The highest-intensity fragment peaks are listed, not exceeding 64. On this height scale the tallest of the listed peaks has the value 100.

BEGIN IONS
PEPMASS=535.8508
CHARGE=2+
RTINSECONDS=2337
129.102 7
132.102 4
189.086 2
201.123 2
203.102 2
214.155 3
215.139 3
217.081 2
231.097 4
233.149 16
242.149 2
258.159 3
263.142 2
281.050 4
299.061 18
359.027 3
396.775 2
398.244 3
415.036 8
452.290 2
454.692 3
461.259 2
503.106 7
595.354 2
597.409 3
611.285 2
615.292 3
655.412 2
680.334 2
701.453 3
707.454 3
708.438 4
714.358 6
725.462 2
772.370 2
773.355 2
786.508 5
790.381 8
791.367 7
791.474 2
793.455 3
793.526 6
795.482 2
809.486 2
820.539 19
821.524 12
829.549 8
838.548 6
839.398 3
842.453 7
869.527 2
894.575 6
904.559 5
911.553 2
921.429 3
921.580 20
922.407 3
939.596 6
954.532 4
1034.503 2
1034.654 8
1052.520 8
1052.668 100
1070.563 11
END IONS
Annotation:
mz,ion
132.102,y1
214.155,a2
215.139,y2-H2O
233.149,y2
242.149,b2
595.354,b5-NH3
701.453,y6
707.454,b6-H2O
708.438,b6-NH3
725.462,b6
820.539,b7-H2O
821.524,b7-NH3
829.549,y7
838.548,b7
921.580,b8-H2O
939.596,b8
Call: QLKNKLITL
Certainty: very strong
Formula: C49H91N13O13
Monoisotopic mass: 1069.6859 Da
Share of listed intensity explained: 28%
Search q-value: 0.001
Protein match: E3 ubiquitin-protein ligase TRIM37 (TRIM37, O94972)

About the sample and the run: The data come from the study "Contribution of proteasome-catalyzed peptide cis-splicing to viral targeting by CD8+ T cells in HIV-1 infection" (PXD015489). Species of origin: Homo sapiens. Conditions of this sample: strain: C8166; material: T cell line cells; treatment: HIV-1 IIIB infection; extract: HLA class I-bound peptides (W6/32 immunoprecipitation). No enzymatic digestion preceded the measurement of these peptides. Instrument = Orbitrap Fusion Lumos.